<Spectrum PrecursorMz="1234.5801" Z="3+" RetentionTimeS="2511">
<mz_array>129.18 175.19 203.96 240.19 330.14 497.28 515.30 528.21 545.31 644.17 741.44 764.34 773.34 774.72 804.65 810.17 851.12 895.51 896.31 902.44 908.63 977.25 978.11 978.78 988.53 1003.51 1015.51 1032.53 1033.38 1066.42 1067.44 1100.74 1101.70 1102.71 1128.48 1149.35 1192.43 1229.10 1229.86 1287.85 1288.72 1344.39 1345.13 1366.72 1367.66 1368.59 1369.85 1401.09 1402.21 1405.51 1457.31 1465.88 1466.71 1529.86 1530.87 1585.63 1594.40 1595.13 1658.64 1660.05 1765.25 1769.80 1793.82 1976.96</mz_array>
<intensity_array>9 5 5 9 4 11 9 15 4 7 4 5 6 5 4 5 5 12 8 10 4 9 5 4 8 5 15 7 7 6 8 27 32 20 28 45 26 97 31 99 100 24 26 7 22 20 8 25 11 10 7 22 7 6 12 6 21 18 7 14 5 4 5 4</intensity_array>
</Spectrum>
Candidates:
1. KEKEEEELLPESERPEMLSEQEHMSISGSSAR (99%)
Molecular formula: C152H249N43O60S2; Intensity explained: 38%; Backbone bonds with an ion: 15 of 31
Peak labels:
175.19 y1
240.19 b2-H2O
497.28 b4-H2O
515.30 b4
644.17 b5
764.34 y8
773.34 b6
810.17 y15²⁺
895.51 y9
896.31 y9 isotope
902.44 b7
977.25 b16²⁺ or y26³⁺
988.53 y18²⁺
1015.51 b8
1032.53 y10
1066.42 y19²⁺
1128.48 b9
1149.35 y30³⁺
1287.85 y23²⁺
1344.39 y24²⁺
1401.09 y25²⁺
1529.86 y27²⁺
1594.40 y28²⁺
1658.64 y29²⁺

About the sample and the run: The sample originates from Xenopus laevis. Sample details: material: egg extract; extract: biotinylated H3.3 N-terminal tail peptide pull-down, streptavidin beads. Protease used: trypsin. Instrument: Orbitrap Fusion; fragmentation: HCD. MS2 resolution: low (0.5 m/z tolerance).